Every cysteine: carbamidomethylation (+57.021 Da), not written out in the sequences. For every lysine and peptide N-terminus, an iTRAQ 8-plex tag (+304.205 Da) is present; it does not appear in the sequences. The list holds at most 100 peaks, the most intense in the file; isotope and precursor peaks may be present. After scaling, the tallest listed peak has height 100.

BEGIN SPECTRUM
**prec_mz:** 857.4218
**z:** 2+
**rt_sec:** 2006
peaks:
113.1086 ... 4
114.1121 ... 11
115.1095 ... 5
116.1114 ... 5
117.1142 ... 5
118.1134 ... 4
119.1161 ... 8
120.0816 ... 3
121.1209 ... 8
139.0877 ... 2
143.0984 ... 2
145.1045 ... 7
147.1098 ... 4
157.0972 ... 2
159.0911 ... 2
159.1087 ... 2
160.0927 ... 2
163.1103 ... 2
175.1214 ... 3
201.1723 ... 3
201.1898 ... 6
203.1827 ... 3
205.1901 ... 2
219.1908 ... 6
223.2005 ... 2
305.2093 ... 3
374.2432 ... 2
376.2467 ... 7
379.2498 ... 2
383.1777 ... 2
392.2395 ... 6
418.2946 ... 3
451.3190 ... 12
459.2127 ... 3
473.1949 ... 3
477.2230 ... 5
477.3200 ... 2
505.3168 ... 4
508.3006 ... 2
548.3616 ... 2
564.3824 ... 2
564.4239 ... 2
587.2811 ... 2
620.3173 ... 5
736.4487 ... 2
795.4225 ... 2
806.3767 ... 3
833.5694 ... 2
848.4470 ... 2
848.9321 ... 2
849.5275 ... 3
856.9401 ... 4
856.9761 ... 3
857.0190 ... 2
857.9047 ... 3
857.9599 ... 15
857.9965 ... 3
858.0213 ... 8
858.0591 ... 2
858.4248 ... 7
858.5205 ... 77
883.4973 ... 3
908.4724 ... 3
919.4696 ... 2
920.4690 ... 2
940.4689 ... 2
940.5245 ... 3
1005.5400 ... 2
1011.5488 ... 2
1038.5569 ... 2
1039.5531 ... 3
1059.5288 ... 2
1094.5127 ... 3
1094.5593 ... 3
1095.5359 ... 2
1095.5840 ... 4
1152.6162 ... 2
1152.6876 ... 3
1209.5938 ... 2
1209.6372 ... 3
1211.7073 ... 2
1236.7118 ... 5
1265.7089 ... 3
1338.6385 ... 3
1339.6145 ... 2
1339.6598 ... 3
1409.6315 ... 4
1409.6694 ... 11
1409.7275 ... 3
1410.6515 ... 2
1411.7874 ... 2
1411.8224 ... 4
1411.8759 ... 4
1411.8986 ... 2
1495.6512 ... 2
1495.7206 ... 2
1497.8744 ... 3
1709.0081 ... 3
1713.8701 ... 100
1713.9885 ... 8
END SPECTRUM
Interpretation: AEDGEIWTFSVR
Estimated confidence: probable
Chemical formula: C70[13C]7H116N19[15N]O24 | Monoisotopic mass: 1712.8677 Da | Precursor mass error: -22.5 ppm | Explained intensity: 37% | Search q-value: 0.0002 | Protein: Pyruvate kinase (Ahy_A02g005459, A0A445E6P7) | Protein positions: 170-181 | Taxon: Arachis hypogaea | Observed mass: 1712.829 Da
Fragment annotation: 113.1086 is reporter ion, 114.1121 is reporter ion, 115.1095 is reporter ion, 116.1114 is reporter ion, 117.1142 is reporter ion, 118.1134 is reporter ion, 119.1161 is reporter ion, 121.1209 is reporter ion, 159.0911 is imm W, 175.1214 is y(1), 305.2093 is intact tag, 376.2467 is b(1), 508.3006 is y(4), 620.3173 is b(3), 795.4225 is y(6), 806.3767 is b(5), 848.4470 is prec-H2O^2, 848.9321 is prec-NH3^2, 908.4724 is y(7), 919.4696 is b(6), 1094.5593 is y(9), 1209.5938 is y(10), 1338.6385 is y(11), 1339.6598 is y(11) iso1, 1713.8701 is prec

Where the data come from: The biological material was derived from Arachis hypogaea. The sample: run type: fraction series; material: shell; extract: high-pH reversed-phase peptide fraction; itraq channels: mixed treatment conditions. Digestion protease: trypsin. Analysis was carried out on TripleTOF 5600.